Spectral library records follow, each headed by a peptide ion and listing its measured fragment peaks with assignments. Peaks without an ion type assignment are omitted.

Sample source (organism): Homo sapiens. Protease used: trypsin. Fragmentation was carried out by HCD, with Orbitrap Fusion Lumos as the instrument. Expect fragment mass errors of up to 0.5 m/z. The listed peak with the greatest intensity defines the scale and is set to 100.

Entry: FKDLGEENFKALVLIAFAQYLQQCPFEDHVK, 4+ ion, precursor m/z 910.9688
120.11, 66 <imm(F)>
129.04, 73 <y1-H2O>
136.04, 81 <imm(Y)>
276.18, 23 <b2>
383.35, 24 <y3>
391.20, 16 <b3>
436.42, 17 <y7++>
498.24, 18 <y4>
627.34, 16 <y5>
646.32, 19 <b17+++>
696.90, 28 <b12++>
746.63, 32 <b13++>
803.04, 73 <b14++>
859.65, 52 <b15++>
871.42, 69 <y7>
872.39, 40 <y7 isotope>
895.18, 100 <b16++>
968.41, 14 <b17++>
974.40, 60 <y8>
975.49, 43 <y8 isotope>
1004.01, 24 <b18++>
1068.20, 47 <b19++>
1080.48, 16 <b9>
1084.51, 17 <y9-H2O or y28+++>
1102.52, 26 <y9>
1103.44, 19 <y9 isotope>
1150.02, 21 <b20++>
1212.53, 17 <y10-H2O>
1213.55, 48 <y10-NH3>
1214.57, 27 <y10-NH3 isotope>
1230.54, 15 <y10>
1343.66, 16 <y11>
Match probability: 99%

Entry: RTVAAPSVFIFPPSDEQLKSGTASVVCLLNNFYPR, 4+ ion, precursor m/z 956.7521
120.06, 100 <imm(F)>
129.05, 25 <a1>
136.11, 27 <imm(Y)>
175.15, 15 <y1>
272.17, 54 <y2>
435.13, 30 <y3>
465.39, 39 <b9++>
499.27, 14 <b5>
521.96, 26 <b10++>
665.35, 16 <b7-H2O>
683.37, 15 <b7>
782.44, 52 <b8>
810.42, 42 <y6>
811.35, 25 <y6 isotope>
923.48, 20 <y7>
929.51, 87 <b9>
930.56, 46 <b9 isotope>
1014.60, 18 <a10>
1042.61, 64 <b10 or b19++>
1130.59, 16 <b32+++>
1139.56, 34 <y9>
1140.56, 26 <y9 isotope>
1161.64, 30 <a11>
1189.64, 77 <b11>
1190.58, 53 <b11 isotope>
1238.69, 31 <y10>
1239.66, 24 <y10 isotope>
1269.70, 17 <y23++ or b12-NH3>
1284.66, 16 <b25-H2O++>
1318.36, 86 <y24++>
Match probability: 99%